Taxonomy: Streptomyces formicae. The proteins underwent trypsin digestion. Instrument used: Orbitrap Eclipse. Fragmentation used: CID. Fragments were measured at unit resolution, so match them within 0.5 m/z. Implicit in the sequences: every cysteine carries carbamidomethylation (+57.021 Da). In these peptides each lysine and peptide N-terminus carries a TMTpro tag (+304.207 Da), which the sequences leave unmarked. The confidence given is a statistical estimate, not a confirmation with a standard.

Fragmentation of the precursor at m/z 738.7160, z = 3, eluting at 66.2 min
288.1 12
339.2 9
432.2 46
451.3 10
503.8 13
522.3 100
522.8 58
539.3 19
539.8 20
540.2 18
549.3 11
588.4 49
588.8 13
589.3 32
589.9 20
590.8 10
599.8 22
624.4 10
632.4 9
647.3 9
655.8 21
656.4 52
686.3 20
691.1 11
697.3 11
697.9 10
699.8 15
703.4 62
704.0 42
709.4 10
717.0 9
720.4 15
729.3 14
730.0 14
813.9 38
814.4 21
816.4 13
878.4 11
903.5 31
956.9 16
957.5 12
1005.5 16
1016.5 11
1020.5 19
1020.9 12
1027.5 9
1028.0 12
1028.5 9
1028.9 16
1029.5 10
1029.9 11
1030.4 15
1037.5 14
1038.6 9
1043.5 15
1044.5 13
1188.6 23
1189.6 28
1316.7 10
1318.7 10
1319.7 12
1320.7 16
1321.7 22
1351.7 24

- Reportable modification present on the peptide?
  None.

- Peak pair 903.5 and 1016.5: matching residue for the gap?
  The two peaks differ by 113.0; this matches leucine or isoleucine (L/I), residue mass 113.1.

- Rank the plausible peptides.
    RTDADAYTLSLDQVADR (confidence 0.99)

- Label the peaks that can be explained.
  - 588.4: y5
- 703.4: y6
- 816.4: y7
- 903.5: y8
- 1016.5: y9
- 1351.7: y12
- 339.2: b3++
- 432.2: b5++
- 549.3: b7++
- 599.8: b8++
- 656.4: b9++
- 699.8: b10++
- 813.9: b12++
- 878.4: b13++
- 1020.5: b16++
- 686.3: y6-NH3
- 691.1: b10-H2O++

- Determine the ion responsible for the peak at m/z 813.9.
  m/z 813.9 corresponds to b12++, i.e. the first 12 residues (RTDADAYTLSLD), charge 2+.

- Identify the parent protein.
  FO synthase (KY5_3501c, A0A291Q9Z5), residues 562 to 578; the same sequence is also encoded elsewhere (other genes: 1).

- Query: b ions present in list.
  b3, b5, b7, b8, b9, b10, b12, b13 and b16.

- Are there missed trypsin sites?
  Missed after R1; count 1.